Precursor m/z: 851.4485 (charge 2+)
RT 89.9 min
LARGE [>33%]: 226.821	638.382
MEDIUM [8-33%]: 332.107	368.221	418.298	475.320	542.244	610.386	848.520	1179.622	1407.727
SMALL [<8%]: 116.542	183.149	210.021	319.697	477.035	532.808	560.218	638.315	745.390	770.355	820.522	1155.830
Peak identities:
418.298  b(1)+ +[TMTpro]-L
475.320  b(2)+ +G
638.382  b(3)+ +Y
848.520  b(5)+ +PI
1179.622  b(8)+ +TDD
1407.727  b(10)+ +LD
610.386  a(3)+
820.522  a(5)+
332.107  int(TDD)
542.244  int(PITDD)
Top hit: [TMTpro]-LGYPITDDLDIY, near certain, 99%
Mods: a TMTpro tag on the N-terminus
Calculated mass: 1700.8834 Da
Share of listed intensity explained: 55%
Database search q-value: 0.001
Cleavage: one end was not made by the enzyme

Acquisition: Digested with trypsin. Instrument of acquisition: Orbitrap Fusion Lumos.